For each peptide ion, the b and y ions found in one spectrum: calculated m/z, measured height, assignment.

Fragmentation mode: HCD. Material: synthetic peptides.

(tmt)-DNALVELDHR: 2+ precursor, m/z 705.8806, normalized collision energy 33
175.119  17 [y1]
312.178  100 [y2]
345.197  7 [b1]
459.240  4 [b2]
530.277  7 [b3]
540.289  4 [y4]
643.361  12 [b4]
742.430  8 [b5]
768.400  1 [y6]
871.472  7 [b6]
984.556  2 [b7]
1066.564  2 [y9]
1099.583  27 [b8]
1236.642  2 [b9]

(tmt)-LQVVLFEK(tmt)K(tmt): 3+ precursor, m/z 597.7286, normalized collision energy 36
343.254  85 [b1]
367.270  54 [y2++]
376.276  44 [y1]
431.792  16 [y3++]
471.313  74 [b2]
505.326  39 [y4++]
561.868  49 [y5++]
570.381  66 [b3]
611.402  64 [y6++]
660.936  55 [y7++]
669.450  59 [b4]
708.455  24 [b8++]
724.966  100 [y8++]
733.534  18 [y2]
782.534  47 [b5]
862.576  22 [y3]
929.602  14 [b6]
1009.645  35 [y4]
1058.645  20 [b7]
1122.729  34 [y5]
1221.797  19 [y6]
1320.865  8 [y7]
1448.924  2 [y8]

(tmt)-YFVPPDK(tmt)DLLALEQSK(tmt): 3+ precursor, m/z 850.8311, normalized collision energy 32
376.276  7 [y1]
393.234  19 [b1]
463.308  9 [y2]
540.302  37 [b2]
591.366  14 [y3]
639.370  67 [b3]
653.384  4 [b7++]
710.897  37 [b8++]
720.409  14 [y4]
767.440  14 [b9++]
801.995  46 [y10++]
823.982  21 [b10++]
833.493  16 [y5]
859.500  25 [b11++]
904.530  18 [y6]
908.035  9 [y12++]
916.042  11 [b12++]
948.503  14 [b6]
956.561  100 [y13++]
980.563  11 [b13++]
1006.096  11 [y14++]
1017.614  7 [y7]
1044.593  5 [b14++]
1079.630  14 [y15++]
1088.109  2 [b15++]
1130.698  12 [y8]
1245.725  2 [y9]

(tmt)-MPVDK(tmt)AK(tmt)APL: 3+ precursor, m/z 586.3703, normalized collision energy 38
229.155  17 [y2]
300.192  3 [y3]
361.211  71 [b1]
458.263  4 [b2]
515.312  5 [b5++]
543.376  65 [y6++]
550.831  5 [b6++]
557.332  4 [b3]
600.889  7 [y7++]
657.450  7 [y4]
672.359  25 [b4]
698.950  100 [y9++]
728.487  7 [y5]
729.459  6 [b7++]
764.978  13 [b8++]

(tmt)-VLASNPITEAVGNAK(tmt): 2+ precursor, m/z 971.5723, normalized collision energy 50
329.239  100 [b1]
376.276  15 [y1]
442.323  64 [b2]
447.313  10 [y2]
513.360  39 [b3]
561.356  4 [y3]
600.392  19 [b4]
618.377  9 [y4]
714.435  21 [b5]
717.446  3 [y5]
788.483  2 [y6]
811.488  2 [b6]
924.572  1 [b7]

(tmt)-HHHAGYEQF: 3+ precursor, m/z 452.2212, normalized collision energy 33
166.086  49 [y1]
321.177  51 [b3++]
356.696  47 [b4++]
367.229  15 [b1]
385.206  100 [b5++]
466.738  44 [b6++]
504.288  44 [b2]
531.259  47 [b7++]
595.289  12 [b8++]
641.347  12 [b3]
712.384  4 [b4]
769.406  4 [b5]

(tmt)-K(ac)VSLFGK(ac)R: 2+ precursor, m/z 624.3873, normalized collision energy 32
175.119  80 [y1]
400.276  100 [b1]
402.246  14 [y3]
499.344  45 [b2]
549.314  16 [y4]
586.376  31 [b3]
662.398  12 [y5]
699.460  53 [b4]
749.430  60 [y6]
846.529  50 [b5]
848.499  79 [y7]
903.550  28 [b6]
1073.656  22 [b7]

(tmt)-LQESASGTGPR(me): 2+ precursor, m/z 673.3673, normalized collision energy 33
189.135  41 [y1]
286.187  12 [y2]
343.209  10 [y3]
343.254  100 [b1]
471.313  42 [b2]
501.278  8 [y5]
600.355  34 [b3]
659.347  26 [y7]
687.387  21 [b4]
746.379  45 [y8]
758.425  22 [b5]
845.457  14 [b6]
875.422  25 [y9]
902.478  15 [b7]
1003.480  84 [y10]
1060.547  31 [b9]

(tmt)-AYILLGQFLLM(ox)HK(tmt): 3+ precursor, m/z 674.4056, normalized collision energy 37
257.171  30 [y2++]
301.207  7 [b1]
330.689  13 [y3++]
376.276  54 [y1]
387.231  7 [y4++]
443.773  5 [y5++]
464.271  16 [b2]
513.335  70 [y2]
517.307  4 [y6++]
577.355  44 [b3]
609.847  1 [y8++]
660.370  21 [y3]
690.439  100 [b4]
773.454  15 [y4]
803.523  44 [b5]
860.544  31 [b6]
886.538  6 [y5]
988.603  57 [b7]
1033.607  3 [y6]
1135.671  23 [b8]
1218.687  2 [y8]
1248.755  10 [b9]
1361.839  3 [b10]
1444.855  1 [y10]

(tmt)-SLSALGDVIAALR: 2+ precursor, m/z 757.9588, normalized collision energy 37
175.119  14 [y1]
288.203  2 [y2]
317.202  12 [b1]
359.240  2 [y3]
430.286  8 [b2]
517.318  7 [b3]
588.355  9 [b4]
642.430  20 [y6]
701.440  5 [b5]
757.457  8 [y7]
758.461  100 [b6]
814.478  7 [y8]
873.488  24 [b7]
927.562  6 [y9]
972.556  12 [b8]
998.599  5 [y10]
1085.640  16 [b9]
1156.677  3 [b10]
1198.715  6 [y12]
1227.715  3 [b11]

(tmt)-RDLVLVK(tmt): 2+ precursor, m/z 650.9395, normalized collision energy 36
344.252  37 [y4++]
376.276  100 [y1]
386.271  44 [b1]
413.771  5 [b5++]
463.305  4 [b6++]
475.344  23 [y2]
501.298  35 [b2]
588.428  29 [y3]
614.382  17 [b3]
687.497  15 [y4]
713.451  12 [b4]
800.581  47 [y5]
826.535  17 [b5]
915.608  50 [y6]
925.603  36 [b6]